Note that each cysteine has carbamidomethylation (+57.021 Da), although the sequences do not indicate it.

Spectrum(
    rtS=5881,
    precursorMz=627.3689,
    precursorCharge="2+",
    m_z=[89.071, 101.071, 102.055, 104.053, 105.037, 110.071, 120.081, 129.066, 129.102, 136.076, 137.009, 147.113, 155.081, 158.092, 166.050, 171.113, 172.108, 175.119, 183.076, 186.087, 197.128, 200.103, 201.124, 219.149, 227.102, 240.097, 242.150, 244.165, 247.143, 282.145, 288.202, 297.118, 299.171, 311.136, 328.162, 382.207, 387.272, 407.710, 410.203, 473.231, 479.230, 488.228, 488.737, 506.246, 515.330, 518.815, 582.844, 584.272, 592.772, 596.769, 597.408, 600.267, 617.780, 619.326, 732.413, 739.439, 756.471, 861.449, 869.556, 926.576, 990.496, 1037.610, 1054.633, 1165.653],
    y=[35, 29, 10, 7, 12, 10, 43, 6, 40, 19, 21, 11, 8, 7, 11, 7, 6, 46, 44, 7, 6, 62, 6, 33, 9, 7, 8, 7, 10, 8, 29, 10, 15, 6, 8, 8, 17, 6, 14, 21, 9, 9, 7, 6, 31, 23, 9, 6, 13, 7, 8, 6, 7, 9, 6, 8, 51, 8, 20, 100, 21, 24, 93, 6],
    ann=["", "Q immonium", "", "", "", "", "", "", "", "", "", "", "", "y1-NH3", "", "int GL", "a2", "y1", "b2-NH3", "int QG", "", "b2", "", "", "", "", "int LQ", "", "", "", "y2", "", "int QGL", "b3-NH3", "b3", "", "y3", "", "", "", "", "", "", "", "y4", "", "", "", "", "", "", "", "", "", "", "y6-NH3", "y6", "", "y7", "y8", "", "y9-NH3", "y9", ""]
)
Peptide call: AQQGLQLQVLR, 99%
Modified residues: none | Formula: C54H96N18O16 | Calculated monoisotopic mass: 1252.7252 Da | Error: -1.5 ppm | Share of listed intensity explained: 54% | Backbone bonds with an ion: 8 of 10 | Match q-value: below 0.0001

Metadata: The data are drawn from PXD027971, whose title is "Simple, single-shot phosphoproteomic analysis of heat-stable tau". The study covers Macaca mulatta and Rattus norvegicus. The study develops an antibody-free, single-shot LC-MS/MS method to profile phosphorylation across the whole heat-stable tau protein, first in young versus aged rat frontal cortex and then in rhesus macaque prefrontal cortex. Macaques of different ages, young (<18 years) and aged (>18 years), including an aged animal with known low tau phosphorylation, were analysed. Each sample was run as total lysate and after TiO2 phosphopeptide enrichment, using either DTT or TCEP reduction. Conditions of this sample: material: dorsolateral prefrontal cortex; time: 15.5 years of age; age group: young; extract: heat-stable fraction, total lysate (unenriched). The sample was digested using trypsin. Instrument = Q Exactive.